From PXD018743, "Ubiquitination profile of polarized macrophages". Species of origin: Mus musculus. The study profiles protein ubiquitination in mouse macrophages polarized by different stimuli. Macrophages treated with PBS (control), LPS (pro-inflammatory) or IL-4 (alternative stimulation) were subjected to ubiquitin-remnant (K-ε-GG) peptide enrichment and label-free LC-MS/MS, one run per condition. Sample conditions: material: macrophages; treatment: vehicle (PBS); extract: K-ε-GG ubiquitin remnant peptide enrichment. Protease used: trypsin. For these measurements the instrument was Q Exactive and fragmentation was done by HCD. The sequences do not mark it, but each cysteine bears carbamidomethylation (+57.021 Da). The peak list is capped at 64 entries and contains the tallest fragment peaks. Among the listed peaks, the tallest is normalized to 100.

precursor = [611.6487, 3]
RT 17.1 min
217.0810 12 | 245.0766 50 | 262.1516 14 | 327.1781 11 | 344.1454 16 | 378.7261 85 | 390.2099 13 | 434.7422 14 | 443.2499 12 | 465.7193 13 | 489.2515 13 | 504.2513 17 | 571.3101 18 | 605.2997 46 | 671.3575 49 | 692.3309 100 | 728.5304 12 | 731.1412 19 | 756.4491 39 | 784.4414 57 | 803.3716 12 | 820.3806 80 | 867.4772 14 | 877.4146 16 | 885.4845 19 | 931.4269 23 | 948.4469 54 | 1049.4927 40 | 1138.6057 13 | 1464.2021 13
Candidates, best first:
#1 RK[GG]GSQITQQSTNQSR (99%)
PTMs: a diglycine remnant of ubiquitin on K2
Calculated monoisotopic mass: 1831.9249 Da
Precursor error: -0.3 ppm
Bond coverage: 9 of 14
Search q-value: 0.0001
Source protein: Cyclin-dependent kinase 9 (Cdk9, Q99J95)
Precursor neutral mass: 1831.924 Da
Fragment assignments: 262.1516 [y2], 327.1781 [b5-H2O++], 390.2099 [y3], 443.2499 [b7++], 465.7193 [y8-H2O++], 504.2513 [y4], 571.3101 [b9++], 605.2997 [y5], 671.3575 [b5], 692.3309 [y6], 756.4491 [a6], 784.4414 [b6], 803.3716 [y7-NH3], 820.3806 [y7], 867.4772 [b7-H2O], 885.4845 [b7], 931.4269 [y8-NH3], 948.4469 [y8], 1049.4927 [y9]